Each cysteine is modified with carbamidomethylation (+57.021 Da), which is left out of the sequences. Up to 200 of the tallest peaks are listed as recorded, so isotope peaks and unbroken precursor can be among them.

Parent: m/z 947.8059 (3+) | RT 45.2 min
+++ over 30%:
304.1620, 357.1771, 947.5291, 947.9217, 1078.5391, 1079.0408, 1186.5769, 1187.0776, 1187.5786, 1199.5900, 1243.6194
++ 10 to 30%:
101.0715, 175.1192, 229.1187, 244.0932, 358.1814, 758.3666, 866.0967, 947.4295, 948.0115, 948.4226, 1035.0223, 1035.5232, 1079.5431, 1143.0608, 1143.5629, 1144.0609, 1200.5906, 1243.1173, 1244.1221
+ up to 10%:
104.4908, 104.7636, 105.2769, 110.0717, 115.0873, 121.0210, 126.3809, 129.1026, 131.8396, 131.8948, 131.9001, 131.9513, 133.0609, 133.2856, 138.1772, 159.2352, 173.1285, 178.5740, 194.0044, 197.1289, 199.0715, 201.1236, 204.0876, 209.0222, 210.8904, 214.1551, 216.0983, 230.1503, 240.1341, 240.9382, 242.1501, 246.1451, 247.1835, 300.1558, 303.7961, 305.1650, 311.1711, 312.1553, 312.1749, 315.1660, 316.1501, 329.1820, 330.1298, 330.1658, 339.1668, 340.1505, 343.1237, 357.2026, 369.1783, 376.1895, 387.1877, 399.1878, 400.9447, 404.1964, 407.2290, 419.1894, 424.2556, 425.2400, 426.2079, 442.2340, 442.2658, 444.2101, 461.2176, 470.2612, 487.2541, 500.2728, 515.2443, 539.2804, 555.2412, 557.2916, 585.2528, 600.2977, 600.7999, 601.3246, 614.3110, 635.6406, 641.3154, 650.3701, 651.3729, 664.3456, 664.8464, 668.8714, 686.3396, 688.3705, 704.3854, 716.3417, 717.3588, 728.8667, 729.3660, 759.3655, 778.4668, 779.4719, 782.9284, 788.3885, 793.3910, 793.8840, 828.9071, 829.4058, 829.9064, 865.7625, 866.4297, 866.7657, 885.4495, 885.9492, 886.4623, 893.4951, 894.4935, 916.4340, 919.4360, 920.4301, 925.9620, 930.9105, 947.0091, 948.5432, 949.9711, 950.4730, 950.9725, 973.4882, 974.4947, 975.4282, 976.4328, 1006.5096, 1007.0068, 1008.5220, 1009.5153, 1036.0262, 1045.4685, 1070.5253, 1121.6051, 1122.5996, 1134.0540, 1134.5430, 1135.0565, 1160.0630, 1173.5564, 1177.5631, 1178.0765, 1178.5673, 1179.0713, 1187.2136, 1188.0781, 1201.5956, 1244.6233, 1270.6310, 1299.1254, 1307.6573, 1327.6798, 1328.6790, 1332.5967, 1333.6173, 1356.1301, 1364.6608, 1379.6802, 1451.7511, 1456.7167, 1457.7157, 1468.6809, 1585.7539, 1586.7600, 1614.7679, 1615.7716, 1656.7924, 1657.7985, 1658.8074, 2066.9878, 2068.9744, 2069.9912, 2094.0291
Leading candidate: LDQISESGLEIAQ(deam)EKPESKPEIDER, 98%
Modifications: deamidation on Q13; Intensity explained: 68%; Cleavages seen: 20 of 24; Order taken from the database: P16-E17, S18-K19, P20-I22
Annotated peaks: immonium Q = 101.0715, y1 = 175.1192, a2 = 201.1236, internal QI-CO = 214.1551, internal DQ-CO = 216.0983, b2 = 229.1187, internal QI = 242.1501, internal DQ = 244.0932, internal GLE = 300.1558, y2 = 304.1620, y2 isotope = 305.1650, internal ISE-H2O = 312.1553, a3 = 329.1820, internal AQ(deam)E = 330.1298, internal ISE = 330.1658, b3-H2O = 339.1668, b3-NH3 = 340.1505, b3 = 357.1771, b3 isotope = 358.1814, internal Q(deam)EK-H2O = 369.1783, internal Q(deam)EK = 387.1877, y3 = 419.1894, a4 = 442.2658, internal DQIS = 444.2101, b4 = 470.2612, y8²⁺ = 487.2541, y4-NH3 = 515.2443, b5-H2O = 539.2804, b5 = 557.2916, y10²⁺ = 600.2977, y10²⁺ isotope = 600.7999, y11²⁺ = 664.3456, y11²⁺ isotope = 664.8464, b6 = 686.3396, y12²⁺ = 728.8667, y12²⁺ isotope = 729.3660, y6 = 758.3666, y6 isotope = 759.3655, y13²⁺ = 793.3910, y14²⁺ = 828.9071, y14²⁺ isotope = 829.4058, y14²⁺ 2nd isotope = 829.9064, y15²⁺ = 885.4495, y15²⁺ isotope = 885.9492, b17-H2O²⁺ = 925.9620, y16²⁺ = 949.9711, y16²⁺ isotope = 950.4730, y16²⁺ 2nd isotope = 950.9725, y8 = 973.4882, y8 isotope = 974.4947, y17²⁺ = 1006.5096, y17²⁺ isotope = 1007.0068, y18²⁺ = 1035.0223, y18²⁺ isotope = 1035.5232, y18²⁺ 2nd isotope = 1036.0262, y19²⁺ = 1078.5391, y19²⁺ isotope = 1079.0408, y19²⁺ 2nd isotope = 1079.5431, y20-H2O²⁺ = 1134.0540, y20²⁺ = 1143.0608, y20²⁺ isotope = 1143.5629, y20²⁺ 2nd isotope = 1144.0609, y21-H2O²⁺ = 1177.5631, y21²⁺ = 1186.5769, y21²⁺ isotope = 1187.0776, y21²⁺ 2nd isotope = 1187.5786, y21²⁺ 3rd isotope = 1188.0781, y10 = 1199.5900, y10 isotope = 1200.5906, y10 2nd isotope = 1201.5956, y22²⁺ = 1243.1173, y22²⁺ isotope = 1243.6194, y22²⁺ 2nd isotope = 1244.1221, y22²⁺ 3rd isotope = 1244.6233, y11 = 1327.6798, y11 isotope = 1328.6790, y24²⁺ = 1364.6608, y12 = 1456.7167, y12 isotope = 1457.7157, y14 = 1656.7924, y14 isotope = 1657.7985, y14 2nd isotope = 1658.8074

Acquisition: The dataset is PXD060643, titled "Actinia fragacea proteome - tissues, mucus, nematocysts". The sample analysed here came from Actinia fragacea. Sample conditions: extract: SDT buffer protein extract, trypsin digest. Digestion of the proteins employed trypsin. MS/MS on Q Exactive HF, fragmentation by HCD.